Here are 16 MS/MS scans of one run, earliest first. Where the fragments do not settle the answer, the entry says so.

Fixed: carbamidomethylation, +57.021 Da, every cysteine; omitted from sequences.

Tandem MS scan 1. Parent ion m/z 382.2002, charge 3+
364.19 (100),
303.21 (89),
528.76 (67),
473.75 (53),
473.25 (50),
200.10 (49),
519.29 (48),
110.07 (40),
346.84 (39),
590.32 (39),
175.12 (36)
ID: AQFAHATDKR, 99%
Mods: none; Error: +0.2 ppm
Fragment matches:
110.07 immonium H
175.12 y1
200.10 b2
303.21 y2
364.19 y6^2+
473.25 y8^2+
473.75 y8^2+ isotope
519.29 y4
528.76 y9-17^2+
590.32 y5

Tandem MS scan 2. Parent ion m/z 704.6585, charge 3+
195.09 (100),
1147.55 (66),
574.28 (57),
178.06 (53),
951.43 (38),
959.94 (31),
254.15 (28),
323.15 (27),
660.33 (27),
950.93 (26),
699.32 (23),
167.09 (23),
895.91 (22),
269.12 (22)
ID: GHQGGTAQNNPGNFANDREK, 60%; alternatively something else, 40%
Fragment matches:
167.09 a2
195.09 b2
269.12 NPG internal
323.15 b3
574.28 y10^2+
950.93 y18-17^2+
951.43 y18-17^2+ isotope
1147.55 y10

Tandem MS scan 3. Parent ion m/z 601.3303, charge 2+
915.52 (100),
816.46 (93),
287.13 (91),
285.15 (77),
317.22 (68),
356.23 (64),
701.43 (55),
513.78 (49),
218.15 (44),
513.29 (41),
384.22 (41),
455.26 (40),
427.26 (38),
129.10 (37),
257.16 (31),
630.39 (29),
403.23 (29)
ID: TGQVDAVKVER, 99%
Mods: none; Error: -0.2 ppm
Fragment matches:
285.15 GQV internal
287.13 b3
403.23 y3
513.29 y9-18^2+
513.78 y9-17^2+
630.39 y5
701.43 y6
816.46 y7
915.52 y8

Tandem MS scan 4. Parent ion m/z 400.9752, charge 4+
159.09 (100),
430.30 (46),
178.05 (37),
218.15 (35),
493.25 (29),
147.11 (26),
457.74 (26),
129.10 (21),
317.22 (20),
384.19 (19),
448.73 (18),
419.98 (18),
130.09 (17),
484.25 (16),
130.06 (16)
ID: KLRDEAGGSAWLVAK, 90%
Mods: none; Error: -1.0 ppm
Fragment matches:
129.10 y1-18
130.09 y1-17
147.11 y1
159.09 immonium W
218.15 y2
317.22 y3
430.30 y4
448.73 b9-18^2+
457.74 b9^2+
484.25 b10-18^2+
493.25 b10^2+

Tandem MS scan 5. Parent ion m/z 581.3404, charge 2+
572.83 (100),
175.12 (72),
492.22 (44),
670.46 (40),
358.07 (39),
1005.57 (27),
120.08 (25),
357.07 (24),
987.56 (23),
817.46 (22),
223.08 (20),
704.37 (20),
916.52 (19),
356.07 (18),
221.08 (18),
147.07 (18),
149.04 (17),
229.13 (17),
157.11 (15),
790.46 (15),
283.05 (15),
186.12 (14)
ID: RGYDLVLVAR, 99%
Mods: none; Error: -0.3 ppm
Fragment matches:
157.11 y1-18
175.12 y1
229.13 y2-17
492.22 b4
572.83 prec-17^2+
670.46 y6
704.37 b6
817.46 b7
916.52 b8
987.56 b9
1005.57 y9

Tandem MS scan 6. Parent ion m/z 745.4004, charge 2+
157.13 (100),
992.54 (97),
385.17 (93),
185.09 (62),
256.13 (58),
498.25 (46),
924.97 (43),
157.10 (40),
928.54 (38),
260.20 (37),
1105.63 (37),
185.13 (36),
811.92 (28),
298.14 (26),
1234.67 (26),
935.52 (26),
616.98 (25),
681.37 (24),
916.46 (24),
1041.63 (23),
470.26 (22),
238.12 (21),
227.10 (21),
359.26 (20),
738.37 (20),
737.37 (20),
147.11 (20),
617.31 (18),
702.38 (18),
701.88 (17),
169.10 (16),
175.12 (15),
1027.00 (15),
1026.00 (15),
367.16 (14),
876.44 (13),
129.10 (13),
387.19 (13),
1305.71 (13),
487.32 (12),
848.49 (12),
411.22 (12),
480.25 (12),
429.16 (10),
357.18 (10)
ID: SPAELGSTM[+15.9949]LQVLK, 99%
Mods: oxidation on M9; Error: +0.3 ppm
Fragment matches:
129.10 y1-18
147.11 y1
157.10 a2
169.10 PA internal
185.09 b2
238.12 b3-18
256.13 b3
260.20 y2
298.14 PAE internal
357.18 a4
359.26 y3
367.16 b4-18
385.17 b4
387.19 ELGS internal
411.22 PAEL internal
470.26 a5
480.25 b5-18
487.32 y4
498.25 b5
701.88 y13^2+
702.38 y13^2+ isotope
848.49 y7
928.54 y9-64
935.52 y8
992.54 y9
1041.63 y10-64
1105.63 y10
1234.67 y11
1305.71 y12

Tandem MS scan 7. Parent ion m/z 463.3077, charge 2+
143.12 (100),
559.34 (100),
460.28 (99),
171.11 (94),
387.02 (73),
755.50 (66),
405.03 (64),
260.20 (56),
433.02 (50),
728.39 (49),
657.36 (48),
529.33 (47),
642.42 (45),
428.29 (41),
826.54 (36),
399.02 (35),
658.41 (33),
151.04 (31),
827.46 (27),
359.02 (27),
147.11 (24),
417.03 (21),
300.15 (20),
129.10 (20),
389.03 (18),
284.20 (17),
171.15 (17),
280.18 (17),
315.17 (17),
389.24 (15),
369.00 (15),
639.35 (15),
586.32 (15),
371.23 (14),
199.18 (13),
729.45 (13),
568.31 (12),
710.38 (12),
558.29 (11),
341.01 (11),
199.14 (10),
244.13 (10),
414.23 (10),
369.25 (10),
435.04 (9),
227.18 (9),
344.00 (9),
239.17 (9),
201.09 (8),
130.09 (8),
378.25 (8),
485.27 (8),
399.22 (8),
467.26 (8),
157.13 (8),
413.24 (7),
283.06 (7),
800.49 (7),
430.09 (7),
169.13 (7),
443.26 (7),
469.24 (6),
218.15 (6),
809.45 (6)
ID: VALLTPIAK, 75%; alternatively VALLTPLAK, 25%
Fragment matches (best match):
129.10 y1-18
130.09 y1-17
143.12 a2
147.11 y1
171.11 b2
218.15 y2
284.20 b3
369.25 y7-18^2+
378.25 y7^2+
428.29 y4
529.33 y5
642.42 y6
755.50 y7
826.54 y8
Probable second peptide in the scan: GIDKATAAVVAELK (3+, m/z 462.60): y2 260.20, y3 389.24, b4 414.23, y4 460.28, b5 485.27, y5 559.34, b6 586.32, b7 657.36, y6 658.41, b8 728.39, y7 729.45, y8 800.49, b9 827.46

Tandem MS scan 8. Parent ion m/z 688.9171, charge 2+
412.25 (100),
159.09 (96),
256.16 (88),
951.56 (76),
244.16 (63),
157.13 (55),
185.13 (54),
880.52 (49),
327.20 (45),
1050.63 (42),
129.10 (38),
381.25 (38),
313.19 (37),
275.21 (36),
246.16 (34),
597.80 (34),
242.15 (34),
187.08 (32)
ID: LAAAVAANLGLPAPK, 99%
Mods: none; Error: +0.7 ppm
Fragment matches:
129.10 y1-18
157.13 a2
185.13 b2
242.15 AAV internal
244.16 y2
256.16 b3
313.19 AAAV internal
327.20 b4
381.25 LGLP internal
412.25 y4
880.52 y9
951.56 y10
1050.63 y11

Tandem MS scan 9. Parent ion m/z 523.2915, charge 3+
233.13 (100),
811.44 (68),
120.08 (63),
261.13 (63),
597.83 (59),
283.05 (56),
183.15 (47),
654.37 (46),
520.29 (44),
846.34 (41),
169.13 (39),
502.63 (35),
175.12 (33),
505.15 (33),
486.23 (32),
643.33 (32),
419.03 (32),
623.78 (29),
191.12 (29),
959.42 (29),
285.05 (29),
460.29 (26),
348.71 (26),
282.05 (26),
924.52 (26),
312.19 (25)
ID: M[+15.9949]LLGVNIDHVATLR, 99%
Mods: oxidation on M1; Error: -1.6 ppm
Fragment matches:
175.12 y1
233.13 a2
261.13 b2
348.71 y6^2+
460.29 y4
597.83 y11^2+
654.37 y12^2+
811.44 y7
924.52 y8

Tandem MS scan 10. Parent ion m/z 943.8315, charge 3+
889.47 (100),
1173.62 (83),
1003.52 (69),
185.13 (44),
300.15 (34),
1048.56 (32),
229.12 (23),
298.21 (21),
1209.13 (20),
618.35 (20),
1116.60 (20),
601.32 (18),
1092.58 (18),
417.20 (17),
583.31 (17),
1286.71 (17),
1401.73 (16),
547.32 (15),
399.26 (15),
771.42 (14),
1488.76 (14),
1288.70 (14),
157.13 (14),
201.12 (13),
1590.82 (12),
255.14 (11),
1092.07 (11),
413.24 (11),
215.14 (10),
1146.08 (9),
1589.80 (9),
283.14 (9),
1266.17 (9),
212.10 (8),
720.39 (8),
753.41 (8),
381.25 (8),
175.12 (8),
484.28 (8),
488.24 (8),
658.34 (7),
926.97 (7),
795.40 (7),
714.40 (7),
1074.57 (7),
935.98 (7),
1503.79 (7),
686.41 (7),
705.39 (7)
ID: DLALAYSPGVAEPVREIGRDPELAYK, 90%
Mods: none; Error: +0.6 ppm
Fragment matches:
201.12 a2
229.12 b2
300.15 b3
413.24 b4
484.28 b5
720.39 y6
1092.07 y20^2+
1092.58 y20^2+ isotope
1209.13 y22^2+
Probable second peptide in the scan: AILTSDLGLNPSSAGTTIR (2+, m/z 944.01): y1 175.12, b2 185.13, b3 298.21, b4 399.26, y5 547.32, b6 601.32, y7 705.39, b7 714.40, b8 771.42, y9 889.47, y10 1003.52, y11 1116.60, y12 1173.62, y13 1286.71, y14 1401.73, y15 1488.76, y16 1589.80

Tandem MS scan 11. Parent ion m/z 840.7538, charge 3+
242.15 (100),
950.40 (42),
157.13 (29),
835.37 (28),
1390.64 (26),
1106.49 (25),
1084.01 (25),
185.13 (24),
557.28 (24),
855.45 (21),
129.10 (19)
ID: ALGLPVDHIDVGGGLGVDYDGTHSR, 90%
Mods: none; Error: -0.4 ppm
Fragment matches:
157.13 a2
185.13 b2
242.15 b3
557.28 y5
835.37 y7
950.40 y8
1106.49 y10
1390.64 y14

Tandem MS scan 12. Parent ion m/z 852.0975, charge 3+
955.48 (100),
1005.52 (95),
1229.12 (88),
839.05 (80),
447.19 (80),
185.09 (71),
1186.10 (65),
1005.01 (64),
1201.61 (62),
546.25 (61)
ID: PSFDVVSELDKHEVQNAVDNAIK, 60%; alternatively something else, 40%
Fragment matches:
185.09 b2
447.19 b4
546.25 b5
955.48 y17^2+
1005.01 y18^2+
1005.52 y18^2+ isotope
1229.12 y22^2+

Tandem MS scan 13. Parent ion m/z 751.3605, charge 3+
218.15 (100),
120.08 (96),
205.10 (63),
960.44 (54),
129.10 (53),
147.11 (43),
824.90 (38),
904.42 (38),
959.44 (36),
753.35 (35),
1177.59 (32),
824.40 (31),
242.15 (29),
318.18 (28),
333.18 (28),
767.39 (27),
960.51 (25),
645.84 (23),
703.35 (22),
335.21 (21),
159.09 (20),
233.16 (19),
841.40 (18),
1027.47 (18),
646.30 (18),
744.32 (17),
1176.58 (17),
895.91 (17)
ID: FGLQCNGADLSEWDKVVDAK, 90%
Mods: only the fixed ones; Error: +0.8 ppm
Fragment matches:
120.08 immonium F
129.10 y1-18
147.11 y1
159.09 immonium W
205.10 b2
218.15 y2
242.15 LQ internal
318.18 b3
333.18 y3
959.44 y17-17^2+
960.51 y8
1176.58 y10

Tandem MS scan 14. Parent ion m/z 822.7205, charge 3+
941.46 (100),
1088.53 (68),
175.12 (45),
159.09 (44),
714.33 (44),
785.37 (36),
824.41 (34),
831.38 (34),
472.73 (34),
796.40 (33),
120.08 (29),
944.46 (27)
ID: RM[+15.9949]EAAGAQLM[+15.9949]TWFGVACELHR, 90%
Mods: oxidation on M2 and oxidation on M10; Error: -0.2 ppm
Fragment matches:
120.08 immonium F
159.09 immonium W
175.12 y1
472.73 b9^2+
714.33 y5
785.37 y6
831.38 b8
941.46 y8
944.46 b9
1088.53 y9

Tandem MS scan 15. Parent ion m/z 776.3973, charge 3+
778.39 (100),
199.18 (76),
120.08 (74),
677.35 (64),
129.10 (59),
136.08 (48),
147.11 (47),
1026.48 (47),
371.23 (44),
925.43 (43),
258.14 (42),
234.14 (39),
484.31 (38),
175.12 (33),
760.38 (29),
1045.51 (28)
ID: LLSGLLAGQSFDVTM[+15.9949]TGDASLSK, 90%
Mods: oxidation on M15; Error: -1.1 ppm
Fragment matches:
120.08 immonium F
129.10 y1-18
147.11 y1
199.18 a2
234.14 y2
258.14 LSG internal
371.23 b4
484.31 b5
677.35 y7
760.38 y8-18
778.39 y8
925.43 y9
1026.48 y10

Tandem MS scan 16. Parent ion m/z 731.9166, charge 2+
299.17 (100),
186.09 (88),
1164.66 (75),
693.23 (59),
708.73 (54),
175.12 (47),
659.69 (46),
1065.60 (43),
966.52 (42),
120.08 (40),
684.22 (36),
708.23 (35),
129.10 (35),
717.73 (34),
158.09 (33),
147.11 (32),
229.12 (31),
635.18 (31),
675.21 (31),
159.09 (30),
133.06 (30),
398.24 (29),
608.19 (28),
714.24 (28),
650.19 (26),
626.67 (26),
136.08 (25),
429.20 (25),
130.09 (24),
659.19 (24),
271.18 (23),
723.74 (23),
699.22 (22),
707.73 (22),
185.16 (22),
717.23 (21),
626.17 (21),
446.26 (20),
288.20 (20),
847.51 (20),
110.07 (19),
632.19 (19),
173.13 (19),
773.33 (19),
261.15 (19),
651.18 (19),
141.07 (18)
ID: NAIVVETLTTFVR, 90%
Mods: none; Error: -0.3 ppm
Fragment matches:
120.08 immonium F
158.09 a2
175.12 y1
186.09 b2
271.18 a3
299.17 b3
398.24 b4
966.52 y8
1065.60 y9
1164.66 y10

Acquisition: Experimental condition: material: biological traces on historical clothing; extract: SDS-PAGE single band, trypsin digest. Protein cleavage by trypsin. Data were collected on Orbitrap Astral.